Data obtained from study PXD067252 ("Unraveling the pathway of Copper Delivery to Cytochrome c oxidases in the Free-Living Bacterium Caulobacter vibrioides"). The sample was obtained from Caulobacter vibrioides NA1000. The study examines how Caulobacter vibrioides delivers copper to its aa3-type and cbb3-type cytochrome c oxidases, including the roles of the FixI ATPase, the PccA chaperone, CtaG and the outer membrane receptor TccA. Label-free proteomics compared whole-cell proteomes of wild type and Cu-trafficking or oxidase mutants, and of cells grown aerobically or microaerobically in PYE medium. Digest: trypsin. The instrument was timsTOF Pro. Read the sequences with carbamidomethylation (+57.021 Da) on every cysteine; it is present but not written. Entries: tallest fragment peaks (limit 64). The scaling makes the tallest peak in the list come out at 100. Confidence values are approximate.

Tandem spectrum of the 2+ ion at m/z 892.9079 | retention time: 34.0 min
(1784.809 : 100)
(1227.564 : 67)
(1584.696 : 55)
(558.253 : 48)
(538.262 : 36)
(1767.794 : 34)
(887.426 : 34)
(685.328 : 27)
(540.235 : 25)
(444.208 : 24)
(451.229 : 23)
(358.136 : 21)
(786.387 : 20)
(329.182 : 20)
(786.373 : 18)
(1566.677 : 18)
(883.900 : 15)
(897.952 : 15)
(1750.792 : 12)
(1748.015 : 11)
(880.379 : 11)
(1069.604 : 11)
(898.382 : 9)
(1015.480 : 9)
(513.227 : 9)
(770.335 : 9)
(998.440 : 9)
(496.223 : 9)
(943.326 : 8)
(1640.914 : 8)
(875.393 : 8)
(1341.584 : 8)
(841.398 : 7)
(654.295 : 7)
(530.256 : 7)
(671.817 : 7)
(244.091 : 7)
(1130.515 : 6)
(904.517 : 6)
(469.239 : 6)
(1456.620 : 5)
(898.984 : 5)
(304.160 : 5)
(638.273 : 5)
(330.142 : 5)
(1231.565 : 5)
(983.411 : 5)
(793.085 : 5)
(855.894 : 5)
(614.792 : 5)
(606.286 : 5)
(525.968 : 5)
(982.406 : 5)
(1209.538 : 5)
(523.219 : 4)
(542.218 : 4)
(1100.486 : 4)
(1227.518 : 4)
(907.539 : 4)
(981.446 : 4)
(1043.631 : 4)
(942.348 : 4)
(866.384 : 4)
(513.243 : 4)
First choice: SIQDNPDQTTFSFER (almost certain)
Mods: none
Formula: C76H113N21O29
Matched intensity: 72%
Cleavages seen: 12 of 14
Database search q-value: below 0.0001
From protein: TonB-dependent receptor (CCNA_00451, A0A0H3C3S0)
Residues: 443-457
Organism: Caulobacter vibrioides
Measured neutral mass: 1783.801 Da
Fragment matches: 244.091 [internal-QD] | 304.160 [y2] | 329.182 [b3] | 358.136 [internal-QDN] | 444.208 [b4] | 451.229 [y3] | 530.256 [a5] | 538.262 [y4] | 540.235 [b5-H2O] | 558.253 [b5] | 638.273 [b6-NH3] | 685.328 [y5] | 770.335 [b7] | 786.373 [y6] | 880.379 [b8-H2O] | 883.900 [p-H2O++] | 887.426 [y7] | 898.382 [b8] | 982.406 [b9-NH3] | 983.411 [b9-NH3 M+1] | 998.440 [y8-NH3] | 1015.480 [y8] | 1100.486 [b10] | 1130.515 [y9] | 1209.538 [y10-H2O] | 1227.564 [y10] | 1341.584 [y11] | 1456.620 [y12] | 1566.677 [y13-H2O] | 1584.696 [y13] | 1784.809 [p]